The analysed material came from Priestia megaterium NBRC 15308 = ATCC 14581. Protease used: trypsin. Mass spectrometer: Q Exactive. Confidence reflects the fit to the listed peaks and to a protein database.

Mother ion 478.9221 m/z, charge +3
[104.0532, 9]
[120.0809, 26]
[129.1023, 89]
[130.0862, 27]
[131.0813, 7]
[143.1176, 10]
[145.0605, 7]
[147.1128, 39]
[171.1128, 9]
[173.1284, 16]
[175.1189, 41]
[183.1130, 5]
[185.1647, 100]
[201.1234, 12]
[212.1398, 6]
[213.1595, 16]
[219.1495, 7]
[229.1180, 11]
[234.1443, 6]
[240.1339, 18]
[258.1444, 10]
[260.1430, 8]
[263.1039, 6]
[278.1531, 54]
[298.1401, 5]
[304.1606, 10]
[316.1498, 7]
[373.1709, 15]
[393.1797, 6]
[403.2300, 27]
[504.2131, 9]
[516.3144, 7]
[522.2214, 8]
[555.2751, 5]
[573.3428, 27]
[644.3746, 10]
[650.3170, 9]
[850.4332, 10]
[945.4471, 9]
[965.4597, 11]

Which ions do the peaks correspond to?
185.16 [a2], 129.10 [y1-H2O], 278.15 [y2], 147.11 [y1], 130.09 [y1-NH3], 240.13 [internal-KE-H2O], 173.13 [internal-SL-CO], 213.16 [b2], 373.17 [internal-KED], 201.12 [internal-SL], 965.46 [y8], 229.12 [internal-LD], 258.14 [internal-KE], 143.12 [internal-LG-CO], 850.43 [y7], 650.32 [y5], 504.21 [y4-H2O], 104.05 [Imm-M], 171.11 [internal-LG], 260.14 [y2-H2O], 522.22 [y4], 316.15 [internal-SLD], 145.06 [internal-GS], 393.18 [y3], 298.14 [internal-SLD-H2O], 183.11 [internal-SL-H2O]

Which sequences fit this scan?
VLGSLDSIKEDMK
Estimated probability: 99%
Lower-ranked matches: none in contention

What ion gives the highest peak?
The peak at m/z 185.1647 is a2: the first 2 residues (VL), charge 1+, minus CO.

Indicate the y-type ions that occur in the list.
y1, y2, y3, y4, y5, y7 and y8.

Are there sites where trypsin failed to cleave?
The missed-cleavage count is 1, with no cut after K9.